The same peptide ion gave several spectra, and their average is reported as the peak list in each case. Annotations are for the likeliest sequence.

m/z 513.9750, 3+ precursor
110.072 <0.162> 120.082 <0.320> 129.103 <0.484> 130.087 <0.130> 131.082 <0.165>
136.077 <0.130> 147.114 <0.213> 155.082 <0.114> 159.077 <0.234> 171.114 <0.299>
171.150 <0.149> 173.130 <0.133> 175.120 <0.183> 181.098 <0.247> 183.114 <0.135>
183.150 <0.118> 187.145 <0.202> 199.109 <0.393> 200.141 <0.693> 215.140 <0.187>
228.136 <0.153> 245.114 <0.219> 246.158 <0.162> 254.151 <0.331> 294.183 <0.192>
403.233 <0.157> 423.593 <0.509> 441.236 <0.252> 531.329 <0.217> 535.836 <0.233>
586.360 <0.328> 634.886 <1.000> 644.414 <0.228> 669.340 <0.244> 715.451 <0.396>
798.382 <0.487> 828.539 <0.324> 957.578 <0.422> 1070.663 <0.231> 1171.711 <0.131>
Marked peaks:
147.114: y1 +K
403.233: y4 +QGA
531.329: y5 +K
644.414: y6 +L
715.451: y7 +A
828.539: y8 +L
957.578: y9 +E
1070.663: y10 +I
535.836: y10²⁺
1171.711: y11 +T
586.360: y11²⁺
634.886: y12²⁺ +P
423.593: y12³⁺
159.077: b2 +AS
129.103: y1-H2O
130.087: y1-NH3
200.141: y2-H2O
254.151: b3-H2O
131.082: a2
171.114: int. PT-CO
181.098: int. PT-H2O
187.145: int. TI-CO
199.109: int. PT
215.140: int. TI
441.236: int. PTIE
Assignment: ASLPTIELALKQGAK (confidence 0.99)
Elemental formula: C69H122N18O21; Protein: Phosphoglycerate kinase (pgk, P0A799); Residues whose order the peaks leave open: A1-S2, Q12-A14

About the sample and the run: organism=Escherichia coli. For these spectra the fragmentation method was HCD.